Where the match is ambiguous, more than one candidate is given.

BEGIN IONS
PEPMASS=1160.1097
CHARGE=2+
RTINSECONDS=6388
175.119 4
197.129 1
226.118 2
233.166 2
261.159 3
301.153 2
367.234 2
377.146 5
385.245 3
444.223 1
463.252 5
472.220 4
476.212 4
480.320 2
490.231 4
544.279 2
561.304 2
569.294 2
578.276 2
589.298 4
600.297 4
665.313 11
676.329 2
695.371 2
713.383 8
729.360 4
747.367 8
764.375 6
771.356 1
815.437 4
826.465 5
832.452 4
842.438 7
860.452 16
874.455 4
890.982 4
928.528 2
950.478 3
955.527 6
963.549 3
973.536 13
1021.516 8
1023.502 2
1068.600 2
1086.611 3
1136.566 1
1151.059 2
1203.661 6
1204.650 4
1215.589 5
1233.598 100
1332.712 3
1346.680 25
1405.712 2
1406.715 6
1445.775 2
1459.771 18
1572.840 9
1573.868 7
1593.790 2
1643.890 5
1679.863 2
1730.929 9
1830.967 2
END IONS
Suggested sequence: LFGGDVSALLIPDASVVSDQTSK, probability 99%
PTMs: none; Precursor mass error: +1.8 ppm; Matched intensity: 76%; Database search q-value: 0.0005; Precursor neutral mass: 2318.205 Da; Order not fixed by the main ion series: L1-F2, G3-D5, P12-D13, S15-V16, Q20-K23
What each peak is: y12 at 1233.598, y13 at 1346.680, y14 at 1459.771, b9 at 860.452, b10 at 973.536, y6 at 665.313, y17 at 1730.929, y15 at 1572.840, y10 at 1021.516, b8 at 747.367, b9-18 at 842.438, y7 at 764.375, b10-18 at 955.527, y16 at 1643.890, y4 at 463.252, int(FGGD) at 377.146, y12-18 at 1215.589, b6 at 589.298, b8-18 at 729.360, b5 at 490.231, b5-18 at 472.220, a9 at 832.452, b2 at 261.159, int(SALL) at 385.245, b11 at 1086.611, y9 at 950.478, a6 at 561.304, y5 at 578.276, b7 at 676.329, b11-18 at 1068.600, int(PDASVV) at 569.294, a2 at 233.166

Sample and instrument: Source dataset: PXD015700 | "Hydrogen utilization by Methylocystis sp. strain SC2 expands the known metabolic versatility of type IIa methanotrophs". Biological source: Methylocystis hydrogenophila. The sample: strain: SC2; material: cells. The digest was prepared with trypsin. Acquired on Q Exactive.